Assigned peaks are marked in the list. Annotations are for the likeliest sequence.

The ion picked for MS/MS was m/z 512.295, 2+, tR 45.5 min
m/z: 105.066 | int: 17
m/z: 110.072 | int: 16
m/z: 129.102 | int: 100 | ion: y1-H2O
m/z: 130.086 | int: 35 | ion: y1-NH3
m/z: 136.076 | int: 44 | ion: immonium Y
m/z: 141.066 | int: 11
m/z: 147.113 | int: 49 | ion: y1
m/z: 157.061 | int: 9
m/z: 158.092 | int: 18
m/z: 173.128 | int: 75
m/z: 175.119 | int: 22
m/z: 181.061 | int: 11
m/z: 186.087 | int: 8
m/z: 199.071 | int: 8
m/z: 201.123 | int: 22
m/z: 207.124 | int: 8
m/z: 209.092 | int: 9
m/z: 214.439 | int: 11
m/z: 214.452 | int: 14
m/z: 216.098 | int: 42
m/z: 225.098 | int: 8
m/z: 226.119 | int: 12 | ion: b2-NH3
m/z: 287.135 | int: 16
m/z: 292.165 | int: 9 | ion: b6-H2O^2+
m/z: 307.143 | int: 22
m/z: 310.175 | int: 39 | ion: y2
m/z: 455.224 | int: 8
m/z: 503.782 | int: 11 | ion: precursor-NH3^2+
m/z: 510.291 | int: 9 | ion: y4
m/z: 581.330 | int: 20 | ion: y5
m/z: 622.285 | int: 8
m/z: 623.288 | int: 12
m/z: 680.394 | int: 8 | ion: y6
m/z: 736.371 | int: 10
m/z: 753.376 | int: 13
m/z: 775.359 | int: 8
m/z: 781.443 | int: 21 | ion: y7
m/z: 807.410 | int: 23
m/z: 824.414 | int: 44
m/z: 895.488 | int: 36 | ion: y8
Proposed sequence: KNTVASIYK, probability 0.99
Mods: none; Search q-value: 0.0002

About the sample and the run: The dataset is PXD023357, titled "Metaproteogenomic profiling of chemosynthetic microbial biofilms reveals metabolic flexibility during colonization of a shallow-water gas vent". Conditions of this sample: organism: microbial mat metagenome (Epsilon- and Gammaproteobacteria); material: filamentous microbial biofilm; setting: shallow-water marine gas vent, about 3 m depth; extract: total protein, Laemmli buffer and urea, in-gel trypsin digest; method: label-free nanoLC-MS/MS, C18, Q Exactive HF, data-dependent acquisition. The digest was prepared with trypsin.